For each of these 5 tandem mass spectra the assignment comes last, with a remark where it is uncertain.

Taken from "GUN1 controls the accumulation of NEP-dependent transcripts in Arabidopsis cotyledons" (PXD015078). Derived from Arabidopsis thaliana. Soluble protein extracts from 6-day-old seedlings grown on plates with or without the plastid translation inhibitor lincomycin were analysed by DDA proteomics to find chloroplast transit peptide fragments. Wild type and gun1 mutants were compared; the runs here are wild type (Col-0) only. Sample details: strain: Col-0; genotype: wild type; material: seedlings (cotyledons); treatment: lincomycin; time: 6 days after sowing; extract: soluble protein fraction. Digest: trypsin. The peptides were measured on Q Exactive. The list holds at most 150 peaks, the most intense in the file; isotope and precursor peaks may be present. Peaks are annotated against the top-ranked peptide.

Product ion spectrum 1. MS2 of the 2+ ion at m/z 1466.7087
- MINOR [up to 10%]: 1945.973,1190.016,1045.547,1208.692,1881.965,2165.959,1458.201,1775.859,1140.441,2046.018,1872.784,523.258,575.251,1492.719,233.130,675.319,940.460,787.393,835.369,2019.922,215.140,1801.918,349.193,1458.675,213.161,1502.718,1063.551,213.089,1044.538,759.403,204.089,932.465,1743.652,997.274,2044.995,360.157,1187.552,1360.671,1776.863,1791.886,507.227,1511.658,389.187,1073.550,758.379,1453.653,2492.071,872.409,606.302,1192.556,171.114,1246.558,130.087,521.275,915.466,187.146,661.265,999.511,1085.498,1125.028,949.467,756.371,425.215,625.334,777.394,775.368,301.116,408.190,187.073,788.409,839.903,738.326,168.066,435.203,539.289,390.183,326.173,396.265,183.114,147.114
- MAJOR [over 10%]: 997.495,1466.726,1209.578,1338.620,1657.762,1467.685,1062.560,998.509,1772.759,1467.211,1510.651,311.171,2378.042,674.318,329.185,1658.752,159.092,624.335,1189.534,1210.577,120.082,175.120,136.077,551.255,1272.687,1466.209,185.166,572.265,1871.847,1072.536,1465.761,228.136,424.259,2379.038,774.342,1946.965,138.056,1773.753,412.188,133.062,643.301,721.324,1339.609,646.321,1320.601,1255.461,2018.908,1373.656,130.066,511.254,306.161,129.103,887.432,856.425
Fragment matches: y1 at 175.12, y6 at 758.38, y7 at 872.41, y9 at 1072.54, y10 at 1187.55, y12 at 1373.66, y13 at 1502.72, y16 at 1801.92, y18 at 2045.00, b6 at 661.27, b7 at 774.34, b8 at 887.43, b22(2+) at 1209.58, y24-NH3(2+) at 1360.67, prec(2+) at 1466.21, immonium F at 120.08, immonium Y at 136.08
First choice: GHSYSEIINESVIESVDSLNPFMHAR as its M+1 isotope
Conf.: 0.85
Runners-up: something unlisted [0.15]

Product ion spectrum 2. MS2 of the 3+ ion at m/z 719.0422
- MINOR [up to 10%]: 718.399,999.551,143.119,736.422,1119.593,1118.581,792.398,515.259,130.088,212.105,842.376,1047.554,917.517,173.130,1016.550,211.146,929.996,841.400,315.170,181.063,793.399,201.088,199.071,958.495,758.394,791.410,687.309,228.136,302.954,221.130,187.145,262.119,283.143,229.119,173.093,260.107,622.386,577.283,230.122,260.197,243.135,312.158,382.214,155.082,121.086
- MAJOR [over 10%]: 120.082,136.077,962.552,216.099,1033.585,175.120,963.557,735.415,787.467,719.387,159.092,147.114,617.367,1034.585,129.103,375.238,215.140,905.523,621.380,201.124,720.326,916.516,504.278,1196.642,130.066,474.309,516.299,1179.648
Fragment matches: y1 at 175.12, y3 at 375.24, y4 at 474.31, y5 at 621.38, y6 at 735.42, y8 at 905.52, y9 at 962.55, y10 at 1033.59, y11 at 1196.64, b2 at 216.10, b3 at 315.17, y10-NH3 at 1016.55, b2-NH3 at 199.07, int VT-CO at 173.13, int VT at 201.12, int QV at 228.14, int VE at 229.12, int NF at 262.12, immonium F at 120.08, immonium Y at 136.08, immonium W at 159.09, immonium F 13C at 121.09, y5 13C at 622.39, y6 13C at 736.42, y9 13C at 963.56, y10 13C at 1034.59
First choice: SQVAGWVETYAGGLNFVTVR as its M+1 isotope
Conf.: 0.99

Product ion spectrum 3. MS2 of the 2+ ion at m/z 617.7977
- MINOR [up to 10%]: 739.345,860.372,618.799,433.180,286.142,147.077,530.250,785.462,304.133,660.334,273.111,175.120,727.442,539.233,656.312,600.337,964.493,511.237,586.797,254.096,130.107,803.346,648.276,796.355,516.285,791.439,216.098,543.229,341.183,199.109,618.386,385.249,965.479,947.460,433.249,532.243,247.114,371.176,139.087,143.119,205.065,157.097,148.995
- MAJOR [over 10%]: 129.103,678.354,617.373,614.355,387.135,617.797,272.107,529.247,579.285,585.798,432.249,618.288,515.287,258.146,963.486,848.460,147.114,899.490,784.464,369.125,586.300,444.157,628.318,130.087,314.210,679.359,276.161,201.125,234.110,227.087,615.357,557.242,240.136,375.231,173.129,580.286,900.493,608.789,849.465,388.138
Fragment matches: y1 at 147.11, y2 at 276.16, y3 at 375.23, y4 at 432.25, y5 at 579.29, y6 at 678.35, y7 at 791.44, y8 at 848.46, y9 at 963.49, b2 at 272.11, b3 at 387.14, b4 at 444.16, b5 at 557.24, b6 at 656.31, b7 at 803.35, b8 at 860.37, y1-H2O at 129.10, y1-NH3 at 130.09, y2-H2O at 258.15, y5-CH4SO at 515.29, y6-CH4SO at 614.36, y7-CH4SO at 727.44, y8-CH4SO at 784.46, y9-CH4SO at 899.49, b2-H2O at 254.10, b3-H2O at 369.13, b5-H2O at 539.23, b7-CH4SO at 739.35, a5 at 529.25, a6 at 628.32, prec-CH4SO(2+) at 585.80, prec-H2O(2+) at 608.79, prec(2+) at 617.80, int GV at 157.10, int M[Oxidation]G at 205.07, int VM[Oxidation] at 247.11, int DGI at 286.14, int VM[Oxidation]G at 304.13, int M[Oxidation]GVE at 433.18, y1-H2O 13C at 130.11, b2 13C at 273.11, b3 13C at 388.14, y4 13C at 433.25, a5 13C at 530.25, y5 13C at 580.29, prec-CH4SO(2+) 13C at 586.30, prec-CH4SO(2+) 13C2 at 586.80, y6-CH4SO 13C at 615.36, y6 13C at 679.36, y8-CH4SO 13C at 785.46, y8 13C at 849.47, y9-CH4SO 13C at 900.49, y9 13C at 964.49
First choice: C[Pyro-carbamidomethyl]KDGIVM[Oxidation]GVEK
Conf.: 0.75
Runners-up: something unlisted [0.25]

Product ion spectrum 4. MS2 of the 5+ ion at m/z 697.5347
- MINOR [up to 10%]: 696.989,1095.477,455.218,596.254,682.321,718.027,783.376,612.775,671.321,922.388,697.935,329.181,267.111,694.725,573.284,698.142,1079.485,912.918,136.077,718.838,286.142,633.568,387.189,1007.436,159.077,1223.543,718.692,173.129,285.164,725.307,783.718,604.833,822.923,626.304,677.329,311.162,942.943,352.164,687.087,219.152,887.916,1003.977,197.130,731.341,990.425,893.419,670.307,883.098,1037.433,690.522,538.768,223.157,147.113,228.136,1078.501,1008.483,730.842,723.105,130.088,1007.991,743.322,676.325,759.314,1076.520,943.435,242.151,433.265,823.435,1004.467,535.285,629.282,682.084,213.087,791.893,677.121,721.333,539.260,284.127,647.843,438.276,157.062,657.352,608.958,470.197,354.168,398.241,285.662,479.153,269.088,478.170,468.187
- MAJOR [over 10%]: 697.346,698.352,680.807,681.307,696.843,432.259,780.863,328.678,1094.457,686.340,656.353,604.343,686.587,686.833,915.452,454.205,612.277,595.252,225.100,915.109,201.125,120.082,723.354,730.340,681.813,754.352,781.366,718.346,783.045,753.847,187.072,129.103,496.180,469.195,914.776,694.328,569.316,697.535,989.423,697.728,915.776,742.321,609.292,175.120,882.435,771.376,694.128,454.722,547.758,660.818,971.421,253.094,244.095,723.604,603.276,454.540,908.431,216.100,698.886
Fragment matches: y1 at 175.12, y4 at 432.26, y5 at 569.32, y5(2+) at 285.16, y6 at 656.35, y6(2+) at 328.68, y7 at 771.38, y8 at 908.43, y8(2+) at 454.72, y10(2+) at 547.76, y11 at 1223.54, y11(2+) at 612.28, y12(2+) at 680.81, y12(3+) at 454.21, y13(2+) at 730.34, y14(2+) at 780.86, y18(2+) at 1007.99, y19(2+) at 1076.52, y19(3+) at 718.03, y24(3+) at 882.44, y25(3+) at 914.78, b2 at 244.10, b4 at 496.18, b5 at 595.25, b6 at 742.32, b16(2+) at 912.92, b16(3+) at 608.96, y7-NH3 at 754.35, y11-H2O(2+) at 603.28, y13-H2O(2+) at 721.33, y17-NH3(2+) at 942.94, b4-H2O at 478.17, b4-NH3 at 479.15, b8-NH3(2+) at 469.20, b9-H2O at 1007.44, b18-H2O(2+) at 1003.98, a2 at 216.10, a4 at 468.19, prec-NH3(5+) at 694.13, prec(5+) at 697.54, int DA-CO at 159.08, int VT-CO at 173.13, int DA at 187.07, int VT at 201.13, int PD at 213.09, int SH at 225.10, int IQ at 242.15, int N[Deamidated]H at 253.09, int HE at 267.11, int PDA at 284.13, int N[Deamidated]HV at 352.16, immonium F at 120.08, y6(2+) 13C at 329.18, y4 13C at 433.27, y12(3+) 13C at 454.54, b5 13C at 596.25, y11(2+) 13C at 612.78, y6 13C at 657.35, y12(2+) 13C at 681.31, y12(2+) 13C2 at 681.81, y12(2+) 13C3 at 682.32, prec-NH3(5+) 13C at 694.33, y13(2+) 13C at 730.84, y13(2+) 13C2 at 731.34, b6 13C at 743.32, y14(2+) 13C at 781.37, y25(3+) 13C at 915.11
First choice: NEN[Deamidated]HVFPDAIGHHIQNVTVHEGEHDSHGSIR
Conf.: 0.75
Runners-up: N[Deamidated]ENHVFPDAIGHHIQNVTVHEGEHDSHGSIR [0.25]

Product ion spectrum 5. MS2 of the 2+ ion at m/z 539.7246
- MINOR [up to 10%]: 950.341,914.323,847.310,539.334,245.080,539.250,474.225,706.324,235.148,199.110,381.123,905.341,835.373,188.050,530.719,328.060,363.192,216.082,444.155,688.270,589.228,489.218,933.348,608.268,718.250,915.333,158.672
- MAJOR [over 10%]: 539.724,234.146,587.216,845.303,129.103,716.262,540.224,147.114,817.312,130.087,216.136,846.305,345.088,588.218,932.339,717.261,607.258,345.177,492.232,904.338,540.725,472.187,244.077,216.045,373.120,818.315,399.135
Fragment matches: -
First choice: unidentified